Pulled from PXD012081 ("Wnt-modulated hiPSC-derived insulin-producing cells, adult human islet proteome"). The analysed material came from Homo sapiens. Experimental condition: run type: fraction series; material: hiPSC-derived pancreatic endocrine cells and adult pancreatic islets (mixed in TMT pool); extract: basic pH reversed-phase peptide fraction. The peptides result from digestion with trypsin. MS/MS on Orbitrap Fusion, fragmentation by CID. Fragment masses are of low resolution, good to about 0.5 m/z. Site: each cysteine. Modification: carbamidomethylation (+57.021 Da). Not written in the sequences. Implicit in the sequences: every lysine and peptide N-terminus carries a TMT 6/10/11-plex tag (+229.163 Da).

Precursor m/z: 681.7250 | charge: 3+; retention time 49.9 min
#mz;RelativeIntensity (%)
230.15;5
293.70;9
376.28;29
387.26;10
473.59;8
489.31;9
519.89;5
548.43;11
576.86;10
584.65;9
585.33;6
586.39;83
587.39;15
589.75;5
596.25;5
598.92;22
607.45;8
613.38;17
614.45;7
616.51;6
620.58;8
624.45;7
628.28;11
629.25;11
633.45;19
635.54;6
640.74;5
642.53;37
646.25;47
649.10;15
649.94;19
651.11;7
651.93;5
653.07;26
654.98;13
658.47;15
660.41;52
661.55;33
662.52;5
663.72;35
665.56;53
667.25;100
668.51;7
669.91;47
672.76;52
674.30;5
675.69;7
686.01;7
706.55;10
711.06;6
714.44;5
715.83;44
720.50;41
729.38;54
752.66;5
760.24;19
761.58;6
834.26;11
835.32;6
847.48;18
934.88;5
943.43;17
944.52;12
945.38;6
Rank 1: RINPPSSGGTSSSPIK (99%)
Molecular formula: C82[13C]8H153N23[15N]2O28
Precursor error: +0.3 ppm
Explained intensity: 47%
Backbone bonds with an ion: 10 of 15
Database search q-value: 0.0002
Protein match: POU domain, class 2, transcription factor 1 (POU2F1, P14859)
Residues: 436-451
Protein's organism: Homo sapiens
Explained peaks: y3(2+) (293.70), y1 (376.28), y2 (489.31), b8(2+) (519.89), b9(2+) (548.43), a3 (585.33), y3 (586.39), y3 M+1 (587.39), b10(2+) (598.92), b3 (613.38), b3 M+1 (614.45), b11-H2O(2+) (633.45), b11(2+) (642.53), y12-H2O(2+) (658.47), y12(2+) (667.25), b12(2+) (686.01), y13(2+) (715.83), b13-H2O(2+) (720.50), b13(2+) (729.38), b15(2+) (834.26), y6 (847.48)